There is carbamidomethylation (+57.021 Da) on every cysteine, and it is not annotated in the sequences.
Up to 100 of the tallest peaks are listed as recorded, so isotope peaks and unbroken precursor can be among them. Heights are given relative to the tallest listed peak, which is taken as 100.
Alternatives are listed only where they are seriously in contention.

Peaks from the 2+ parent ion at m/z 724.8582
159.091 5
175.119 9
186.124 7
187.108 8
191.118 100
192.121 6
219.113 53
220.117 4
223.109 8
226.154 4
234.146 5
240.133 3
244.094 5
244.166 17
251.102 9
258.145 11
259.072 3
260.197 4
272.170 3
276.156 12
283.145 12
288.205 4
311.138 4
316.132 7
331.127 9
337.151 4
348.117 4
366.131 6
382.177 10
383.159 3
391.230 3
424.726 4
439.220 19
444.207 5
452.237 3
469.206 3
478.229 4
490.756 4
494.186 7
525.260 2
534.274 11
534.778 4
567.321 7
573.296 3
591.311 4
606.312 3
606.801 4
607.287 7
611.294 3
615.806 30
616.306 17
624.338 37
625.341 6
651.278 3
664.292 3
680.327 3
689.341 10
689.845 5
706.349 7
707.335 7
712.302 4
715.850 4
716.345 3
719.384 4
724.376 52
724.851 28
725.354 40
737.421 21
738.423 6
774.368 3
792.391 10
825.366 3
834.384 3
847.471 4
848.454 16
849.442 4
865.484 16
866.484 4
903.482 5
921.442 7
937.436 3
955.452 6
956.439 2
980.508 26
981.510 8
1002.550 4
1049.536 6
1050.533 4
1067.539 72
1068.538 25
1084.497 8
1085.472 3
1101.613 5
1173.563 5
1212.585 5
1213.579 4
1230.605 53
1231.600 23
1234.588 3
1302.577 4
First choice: AFYSDQLGKYEK
Est. probability: 0.99
Modified residues: none
Share of listed intensity explained: 70%
Bonds covered: 10 of 11
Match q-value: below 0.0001
Protein match: Ornithine aminotransferase (101738901, A0A8R2ASW3)
Protein positions: 82-93
Neutral mass: 1447.702 Da
Residues whose order the peaks leave open: E11-K12
Peaks accounted for: a2 at 191.118; y9 at 1067.539; y10 at 1230.605; b2 at 219.113; y5 at 624.338; y10^2 at 615.806; y8 at 980.508; y9 isotope at 1068.538; y10 isotope at 1231.600; y6 at 737.421; y3 at 439.220; y10^2 isotope at 616.306; y7-NH3 at 848.454; y7 at 865.484; int. FY-CO at 283.145; y2 at 276.156; y9^2 at 534.274; y2-H2O at 258.145; b3 at 382.177; y11^2 at 689.341; int. SDQ at 331.127; int. YS at 251.102; y8 isotope at 981.510; int. YS-CO at 223.109; int. GK at 186.124; y4 at 567.321; int. YSDQ at 494.186; y10-NH3^2 at 607.287; a2 isotope at 192.121; y9-H2O at 1049.536; int. YSD at 366.131; y5 isotope at 625.341; y6 isotope at 738.423; y10-H2O at 1212.585; int. DQ at 244.094; int. SDQL at 444.207; y11^2 isotope at 689.845; b10 at 1173.563; y9-H2O isotope at 1050.533; y7 isotope at 866.484; b2 isotope at 220.117; y8^2 at 490.756; y9^2 isotope at 534.778; b6 at 712.302; int. YSD-H2O at 348.117; int. FY at 311.138; y10-H2O^2 at 606.801; p-H2O^2 at 715.850; int. GKYE at 478.229; y7-H2O at 847.471; y7-NH3^2 at 424.726; y10-H2O isotope at 1213.579; b4 at 469.206

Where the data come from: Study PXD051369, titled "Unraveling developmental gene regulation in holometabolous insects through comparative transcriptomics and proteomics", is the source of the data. Species sampled: Bombyx mori. Sample conditions: material: whole animal; time: pupa, day 3 post-pupation; stage: pupa. The digest was prepared with trypsin. Fragment spectra were generated by HCD and measured on Orbitrap Exploris 480.